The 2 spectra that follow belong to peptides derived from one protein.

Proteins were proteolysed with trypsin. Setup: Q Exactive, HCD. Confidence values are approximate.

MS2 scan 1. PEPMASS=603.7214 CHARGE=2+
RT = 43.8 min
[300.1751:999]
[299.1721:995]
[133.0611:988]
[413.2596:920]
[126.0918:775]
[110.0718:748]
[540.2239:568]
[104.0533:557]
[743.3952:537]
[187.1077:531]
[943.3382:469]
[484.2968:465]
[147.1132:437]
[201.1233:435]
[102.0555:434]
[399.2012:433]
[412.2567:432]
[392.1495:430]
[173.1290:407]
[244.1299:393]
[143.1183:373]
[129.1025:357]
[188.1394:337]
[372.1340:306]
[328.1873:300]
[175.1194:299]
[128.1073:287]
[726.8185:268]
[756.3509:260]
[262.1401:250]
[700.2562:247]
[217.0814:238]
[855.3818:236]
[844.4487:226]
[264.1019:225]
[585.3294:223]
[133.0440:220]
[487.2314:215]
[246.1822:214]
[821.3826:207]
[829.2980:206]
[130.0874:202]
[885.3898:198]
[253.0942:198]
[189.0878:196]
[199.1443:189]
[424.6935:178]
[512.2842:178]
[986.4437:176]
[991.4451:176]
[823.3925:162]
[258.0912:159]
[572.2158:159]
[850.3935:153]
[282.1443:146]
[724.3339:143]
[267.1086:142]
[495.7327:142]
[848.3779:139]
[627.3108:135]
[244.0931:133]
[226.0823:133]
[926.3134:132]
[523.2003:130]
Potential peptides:
1. C[Carbamidomethyl]PNPAC[Carbamidomethyl]ENMN | 0.99
Explained peaks: 102.0555 -> imm(E) | 104.0533 -> imm(M) | 133.0440 -> a1 | 133.0611 -> y1 | 258.0912 -> b2 | 264.1019 -> y2 | 372.1340 -> b3 | 523.2003 -> b5-NH3 | 540.2239 -> b5 | 700.2562 -> b6 | 829.2980 -> b7 | 926.3134 -> b8-NH3 | 943.3382 -> b8

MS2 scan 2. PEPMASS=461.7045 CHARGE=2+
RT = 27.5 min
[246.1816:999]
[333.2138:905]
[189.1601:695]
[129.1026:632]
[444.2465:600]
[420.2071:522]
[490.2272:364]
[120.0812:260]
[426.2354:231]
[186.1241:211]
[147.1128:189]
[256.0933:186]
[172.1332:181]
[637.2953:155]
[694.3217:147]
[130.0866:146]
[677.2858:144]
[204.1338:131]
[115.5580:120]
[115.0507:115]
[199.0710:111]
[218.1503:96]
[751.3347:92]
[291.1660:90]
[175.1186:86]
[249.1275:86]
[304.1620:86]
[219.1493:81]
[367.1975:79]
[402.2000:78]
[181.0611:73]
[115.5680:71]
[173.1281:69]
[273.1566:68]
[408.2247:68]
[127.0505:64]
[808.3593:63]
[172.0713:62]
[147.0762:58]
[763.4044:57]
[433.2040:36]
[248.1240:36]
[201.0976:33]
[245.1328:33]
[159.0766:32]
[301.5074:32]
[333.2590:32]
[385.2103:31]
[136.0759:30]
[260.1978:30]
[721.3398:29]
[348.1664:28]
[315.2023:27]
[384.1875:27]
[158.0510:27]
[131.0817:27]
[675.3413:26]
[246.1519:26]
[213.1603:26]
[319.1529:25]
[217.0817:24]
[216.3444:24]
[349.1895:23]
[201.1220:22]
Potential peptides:
1. GGGGGFGEER | 0.99
Explained peaks: 115.0507 -> b2 | 120.0812 -> imm(F) | 172.0713 -> b3 | 175.1186 -> y1 | 304.1620 -> y2 | 319.1529 -> y5++ | 433.2040 -> y3 | 490.2272 -> y4 | 637.2953 -> y5 | 677.2858 -> y6-NH3 | 694.3217 -> y6 | 751.3347 -> y7 | 808.3593 -> y8

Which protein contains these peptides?
RNA-binding protein FUS (Q6J4Y8, Gallus gallus).

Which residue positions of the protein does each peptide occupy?
CPNPACENMN (394-403), GGGGGFGEER (441-450).

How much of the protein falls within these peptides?
Sequence coverage: 20/504 residues, 4%.